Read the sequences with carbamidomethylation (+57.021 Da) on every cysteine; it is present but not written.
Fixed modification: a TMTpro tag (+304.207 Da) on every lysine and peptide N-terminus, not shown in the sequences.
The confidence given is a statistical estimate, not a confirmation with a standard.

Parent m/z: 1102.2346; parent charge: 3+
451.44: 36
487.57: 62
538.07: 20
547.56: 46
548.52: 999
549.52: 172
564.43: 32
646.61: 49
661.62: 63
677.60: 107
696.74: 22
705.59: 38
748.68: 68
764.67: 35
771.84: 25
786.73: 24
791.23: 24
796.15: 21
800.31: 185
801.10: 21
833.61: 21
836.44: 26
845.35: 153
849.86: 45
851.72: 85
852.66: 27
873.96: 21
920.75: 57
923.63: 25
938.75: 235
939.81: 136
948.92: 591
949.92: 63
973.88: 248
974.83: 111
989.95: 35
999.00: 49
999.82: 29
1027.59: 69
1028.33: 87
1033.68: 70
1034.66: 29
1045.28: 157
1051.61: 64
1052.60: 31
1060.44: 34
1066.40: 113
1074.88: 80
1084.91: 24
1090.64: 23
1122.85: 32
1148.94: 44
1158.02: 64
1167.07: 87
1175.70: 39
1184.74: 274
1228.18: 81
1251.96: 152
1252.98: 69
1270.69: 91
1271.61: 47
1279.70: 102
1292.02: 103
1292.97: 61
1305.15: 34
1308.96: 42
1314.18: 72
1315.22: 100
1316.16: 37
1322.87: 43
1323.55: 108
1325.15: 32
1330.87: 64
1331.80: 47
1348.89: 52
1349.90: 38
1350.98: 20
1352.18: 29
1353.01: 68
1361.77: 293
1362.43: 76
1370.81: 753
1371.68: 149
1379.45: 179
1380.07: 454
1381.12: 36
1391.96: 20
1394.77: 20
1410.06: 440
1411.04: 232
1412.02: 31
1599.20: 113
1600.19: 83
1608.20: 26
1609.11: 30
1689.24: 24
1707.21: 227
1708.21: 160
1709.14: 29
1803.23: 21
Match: TASISSSPSEGTPTVGSYGCTPQSLPK, firm, 99%
Calculated mass: 3303.6790 Da | Precursor mass error: +0.9 ppm | Intensity explained: 53% | Bonds covered: 17 of 26 | Neutral mass: 3303.682 Da | Order taken from the database: T1-I4, P8-S9, P13-T14, G16-Y18, G19-C20, P22-Q23
Peak assignments: 548.52: y2+ | 948.92: y15++ | 1410.06: b12+ | 973.88: y6+ | 938.75: b7+ | 1411.04: b12+ iso1 | 1707.21: b15+ | 800.31: y12++ | 1379.45: b25++ | 549.52: y2+ iso1 | 1708.21: b15+ iso1 | 845.35: b15-H2O++ | 1251.96: b10+ | 939.81: b7+ iso1 | 1599.20: y12+ | 974.83: y6+ iso1 | 677.60: b4+ | 1292.02: y9+ | 851.72: b6+ | 1600.19: y12+ iso1 | 1074.88: y7+ | 1252.98: b10+ iso1 | 748.68: y4+ | 661.62: y3+ | 1292.97: y9+ iso1 | 920.75: b7-H2O+ | 849.86: y13++ | 1322.87: b24++ | 1308.96: b11+ | 451.44: y1+ | 764.67: b5+ | 1122.85: b9+ | 1609.11: b14+ iso1 | 852.66: b6+ iso1 | 1608.20: b14+ | 1391.96: b12-H2O+

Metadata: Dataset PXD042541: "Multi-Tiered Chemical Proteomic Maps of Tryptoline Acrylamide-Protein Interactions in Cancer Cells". The material is from Homo sapiens. Sample details: strain: Ramos; material: cells. Proteolytic enzyme: trypsin. Spectra were acquired by CID fragmentation. Fragment masses are of low resolution, good to about 0.5 m/z.